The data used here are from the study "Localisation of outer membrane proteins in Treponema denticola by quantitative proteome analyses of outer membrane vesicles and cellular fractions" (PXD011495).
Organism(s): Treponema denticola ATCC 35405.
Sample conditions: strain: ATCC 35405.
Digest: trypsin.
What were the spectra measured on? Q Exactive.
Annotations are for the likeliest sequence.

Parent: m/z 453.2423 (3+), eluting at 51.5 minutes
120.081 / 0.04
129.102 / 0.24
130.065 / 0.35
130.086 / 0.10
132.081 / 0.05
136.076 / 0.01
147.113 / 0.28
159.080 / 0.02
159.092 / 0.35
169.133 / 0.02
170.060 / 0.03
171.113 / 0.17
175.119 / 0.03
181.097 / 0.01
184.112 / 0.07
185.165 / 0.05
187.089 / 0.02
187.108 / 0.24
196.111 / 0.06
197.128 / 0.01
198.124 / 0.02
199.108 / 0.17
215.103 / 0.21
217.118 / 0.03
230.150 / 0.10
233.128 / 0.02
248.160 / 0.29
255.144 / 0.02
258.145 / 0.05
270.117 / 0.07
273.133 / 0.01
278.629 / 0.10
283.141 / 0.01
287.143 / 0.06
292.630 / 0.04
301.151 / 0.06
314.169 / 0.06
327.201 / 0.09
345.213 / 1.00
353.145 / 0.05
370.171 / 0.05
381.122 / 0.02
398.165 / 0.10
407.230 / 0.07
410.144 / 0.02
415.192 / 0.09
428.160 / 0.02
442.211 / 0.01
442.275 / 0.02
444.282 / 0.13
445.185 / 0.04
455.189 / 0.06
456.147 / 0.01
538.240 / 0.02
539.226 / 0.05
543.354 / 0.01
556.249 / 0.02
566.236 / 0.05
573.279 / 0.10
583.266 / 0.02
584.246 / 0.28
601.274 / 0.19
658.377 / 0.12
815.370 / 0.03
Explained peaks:
- y_3, 345.213
- immonium W, 159.092
- y_2, 248.160
- y_1, 147.113
- b_5-NH3, 584.246
- y_1-H2O, 129.102
- int VD-CO, 187.108
- int VD, 215.103
- b_5, 601.274
- int PT, 199.108
- int PT-CO, 171.113
- y_4, 444.282
- y_6, 658.377
- b_4-NH3, 398.165
- y_1-NH3, 130.086
- a_5, 573.279
- y_2-H2O, 230.150
- b_4, 415.192
- y_3-H2O, 327.201
- int VDV, 314.169
- b_3, 301.151
- b_5-NH3 2+, 292.630
- b_7, 815.370
- int VP-CO, 169.133
- b_5-H2O, 583.266
- y_5, 543.354
- int VP, 197.128
- b_3-H2O, 283.141
- int PT-H2O, 181.097
Sequence: KGDNWVDVVPTK
Reliability: almost certain, 99%
Next best: -
Elemental formula: C61H96N16O19 | Calculated mass: 1356.7038 Da | Intensity explained: 74% | Bonds covered: 9 of 11 | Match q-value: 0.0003 | Taxon: Treponema denticola | Precursor neutral mass: 1356.705 Da